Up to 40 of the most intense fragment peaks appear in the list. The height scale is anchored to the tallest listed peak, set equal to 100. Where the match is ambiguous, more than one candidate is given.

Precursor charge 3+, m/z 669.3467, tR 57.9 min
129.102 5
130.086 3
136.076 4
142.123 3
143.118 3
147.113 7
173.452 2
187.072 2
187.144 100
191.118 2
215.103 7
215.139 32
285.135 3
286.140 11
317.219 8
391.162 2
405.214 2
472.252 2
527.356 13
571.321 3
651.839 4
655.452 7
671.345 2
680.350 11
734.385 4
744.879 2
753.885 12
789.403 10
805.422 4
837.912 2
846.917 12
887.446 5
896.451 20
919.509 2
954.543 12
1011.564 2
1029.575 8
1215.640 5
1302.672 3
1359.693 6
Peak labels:
m/z 129.102: y1-H2O+
m/z 130.086: y1-NH3+
m/z 147.113: y1+
m/z 187.072: int. DA
m/z 187.144: a2+
m/z 215.103: int. VD
m/z 215.139: b2+
m/z 286.140: int. VDA
m/z 317.219: y3+
m/z 391.162: int. DAFG
m/z 527.356: y5+
m/z 651.839: y12++
m/z 655.452: y6+
m/z 671.345: y13-H2O++
m/z 680.350: y13++
m/z 744.879: y14-H2O++
m/z 753.885: y14++
m/z 789.403: y15++
m/z 837.912: y16-H2O++
m/z 846.917: y16++
m/z 887.446: y17-H2O++
m/z 896.451: y17++
m/z 954.543: y8-H2O+
m/z 1011.564: y9-H2O+
m/z 1029.575: y9+
m/z 1215.640: y11+
m/z 1302.672: y12+
m/z 1359.693: y13+
Sequences that fit:
- TIVDAFGSGEGW[+15.9949]DKPIGLK, 70%

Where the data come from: The study's record names Sulfurospirillum multivorans and Sulfurospirillum cavolei NBRC 109482. Recorded for this sample: material: cells; extract: crude extract, short SDS gel cleanup. Protease: trypsin. Precursors were fragmented using HCD; instrument: Orbitrap Fusion.